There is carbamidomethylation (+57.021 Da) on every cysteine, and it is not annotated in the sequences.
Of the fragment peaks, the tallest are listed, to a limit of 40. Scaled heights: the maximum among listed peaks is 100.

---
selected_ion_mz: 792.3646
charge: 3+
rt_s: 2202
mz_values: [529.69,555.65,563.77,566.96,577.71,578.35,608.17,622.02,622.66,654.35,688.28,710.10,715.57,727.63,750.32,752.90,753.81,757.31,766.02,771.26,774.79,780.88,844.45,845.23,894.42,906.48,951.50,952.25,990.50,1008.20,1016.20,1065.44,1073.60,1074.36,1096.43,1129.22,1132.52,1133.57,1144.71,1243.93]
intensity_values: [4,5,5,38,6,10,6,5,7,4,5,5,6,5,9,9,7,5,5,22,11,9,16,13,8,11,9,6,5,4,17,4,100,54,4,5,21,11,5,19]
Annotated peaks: -
Sequence: no confident match
Measured neutral mass: 2374.072 Da

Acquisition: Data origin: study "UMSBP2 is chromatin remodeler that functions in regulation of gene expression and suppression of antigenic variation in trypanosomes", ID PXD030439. Species of origin: Trypanosoma brucei. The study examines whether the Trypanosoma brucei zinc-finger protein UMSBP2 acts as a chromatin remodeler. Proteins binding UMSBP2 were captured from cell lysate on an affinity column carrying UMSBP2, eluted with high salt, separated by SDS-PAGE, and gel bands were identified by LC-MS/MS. Proteins were proteolysed with trypsin. MS instrument: LTQ Orbitrap | fragmentation: CID. Fragment m/z values are accurate only to about 0.5.